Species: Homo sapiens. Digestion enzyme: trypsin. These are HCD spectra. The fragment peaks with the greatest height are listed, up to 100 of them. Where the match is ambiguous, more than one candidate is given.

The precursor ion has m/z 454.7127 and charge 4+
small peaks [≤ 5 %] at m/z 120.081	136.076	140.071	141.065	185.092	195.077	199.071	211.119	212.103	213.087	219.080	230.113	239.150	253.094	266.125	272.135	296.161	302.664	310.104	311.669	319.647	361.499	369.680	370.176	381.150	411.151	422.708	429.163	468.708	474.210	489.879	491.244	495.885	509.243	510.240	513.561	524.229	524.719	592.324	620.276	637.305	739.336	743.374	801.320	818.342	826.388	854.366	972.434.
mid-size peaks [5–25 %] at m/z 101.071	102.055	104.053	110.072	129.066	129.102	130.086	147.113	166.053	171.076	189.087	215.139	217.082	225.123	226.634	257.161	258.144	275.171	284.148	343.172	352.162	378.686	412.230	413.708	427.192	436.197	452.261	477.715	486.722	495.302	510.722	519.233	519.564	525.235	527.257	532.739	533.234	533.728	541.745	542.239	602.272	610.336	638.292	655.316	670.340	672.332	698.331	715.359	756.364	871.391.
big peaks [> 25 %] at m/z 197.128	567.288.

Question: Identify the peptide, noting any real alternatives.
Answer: ELARDMQTDTQDHQK
How sure: 99%

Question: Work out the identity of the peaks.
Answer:
147.113	y1
275.171	y2
412.230	y3
527.257	y4
655.316	y5
756.364	y6
378.686	y6++
871.391	y7
436.197	y7++
972.434	y8
486.722	y8++
525.235	y13+++
129.102	y1-H2O
130.086	y1-NH3
257.161	y2-H2O
258.144	y2-NH3
509.243	y4-H2O
637.305	y5-H2O
638.292	y5-NH3
319.647	y5-NH3++
739.336	y6-NH3
369.680	y6-H2O++
370.176	y6-NH3++
854.366	y7-NH3
427.192	y7-H2O++
477.715	y8-H2O++
541.745	y9-H2O++
542.239	y9-NH3++
225.123	b2-H2O
296.161	b3-H2O
452.261	b4-H2O
226.634	b4-H2O++
567.288	b5-H2O
284.148	b5-H2O++
698.331	b6-H2O
826.388	b7-H2O
102.055	a1
215.139	a2
189.087	internal-TD-CO
199.071	internal-TD-H2O
212.103	internal-QT-H2O
217.082	internal-TD
230.113	internal-QT
253.094	internal-DH
266.125	internal-HQ
272.135	internal-RD
343.172	internal-ARD
381.150	internal-QDH
474.210	internal-ARDM
101.071	imm. Q
104.053	imm. M
110.072	imm. H

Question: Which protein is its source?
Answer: NCK-interacting protein with SH3 domain (NCKIPSD, Q9NZQ3), residues 486 to 500.

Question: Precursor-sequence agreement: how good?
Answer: The computed m/z is 454.7127; the error is therefore 0.0 ppm.